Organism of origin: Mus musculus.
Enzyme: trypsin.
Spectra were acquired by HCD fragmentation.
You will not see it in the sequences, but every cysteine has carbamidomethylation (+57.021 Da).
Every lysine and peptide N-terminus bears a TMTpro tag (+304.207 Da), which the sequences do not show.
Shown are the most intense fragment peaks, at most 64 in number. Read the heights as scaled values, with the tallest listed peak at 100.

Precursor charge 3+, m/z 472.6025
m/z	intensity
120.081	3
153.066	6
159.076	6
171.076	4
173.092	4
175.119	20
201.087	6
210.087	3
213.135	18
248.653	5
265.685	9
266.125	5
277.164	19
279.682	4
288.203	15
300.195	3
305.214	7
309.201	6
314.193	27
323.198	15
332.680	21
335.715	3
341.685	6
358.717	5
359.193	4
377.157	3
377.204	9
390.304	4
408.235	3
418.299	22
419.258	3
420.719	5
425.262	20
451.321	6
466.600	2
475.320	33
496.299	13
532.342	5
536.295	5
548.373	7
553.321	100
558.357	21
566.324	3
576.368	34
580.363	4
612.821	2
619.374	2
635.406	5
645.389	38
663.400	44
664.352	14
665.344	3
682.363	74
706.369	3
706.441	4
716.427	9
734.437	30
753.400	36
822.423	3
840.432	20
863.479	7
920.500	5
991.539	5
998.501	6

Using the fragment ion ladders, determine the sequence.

The precursor has m/z 472.6025 and charge 3+, which gives a neutral mass of 1414.786 Da.

y ions in order from the C-terminus, measured from water plus a proton (19.018):
y1 175.119: +156.101 = R
y2 288.203: +113.084 = L/I
y3 425.262: +137.059 = H
y4 496.299: +71.037 = A
y5 553.321: +57.022 = G
y6 682.363: +129.042 = E
y7 753.400: +71.037 = A
y8 840.432: +87.032 = S
y10 998.501: +158.069 = perhaps A + S, or G + T (order unknown)
From the last y ion up to MH+: 417.29 = L/I with the terminal +304.21

From the N-terminus, the b series, with one proton (1.007) as its origin:
b1 418.299: +417.292 = L/I with the terminal +304.21
b2 475.320: +57.021 = G
b3 576.368: +101.048 = T
b4 663.400: +87.032 = S
b5 734.437: +71.037 = A
b6 863.479: +129.042 = E
b7 920.500: +57.021 = G
b8 991.539: +71.039 = A
Whole peptide (MH+, less water) minus the last b ion: 406.24 = a stretch of undetermined residues

The peptide that matches is LGTSAEGAHLR, with a calculated mass of 1414.785 Da. Telling L from I takes more than these masses.

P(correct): 99%
Fragment annotation: 159.076 -> int GT | 173.092 -> int AE-CO | 175.119 -> y1 | 201.087 -> int AE | 213.135 -> y3^2 | 248.653 -> y4^2 | 266.125 -> int GAH | 277.164 -> y5^2 | 288.203 -> y2 | 305.214 -> tag ion | 332.680 -> y6-H2O^2 | 341.685 -> y6^2 | 377.204 -> y7^2 | 390.304 -> a1 | 408.235 -> y3-NH3 | 418.299 -> b1 | 420.719 -> y8^2 | 425.262 -> y3 | 466.600 -> p-H2O^3 | 475.320 -> b2 | 496.299 -> y4 | 536.295 -> y5-NH3 | 548.373 -> a3 | 553.321 -> y5 | 558.357 -> b3-H2O | 576.368 -> b3 | 635.406 -> a4 | 645.389 -> b4-H2O | 663.400 -> b4 | 664.352 -> y6-H2O | 682.363 -> y6 | 706.441 -> a5 | 716.427 -> b5-H2O | 734.437 -> b5 | 753.400 -> y7 | 822.423 -> y8-H2O | 840.432 -> y8 | 863.479 -> b6 | 920.500 -> b7 | 991.539 -> b8 | 998.501 -> y10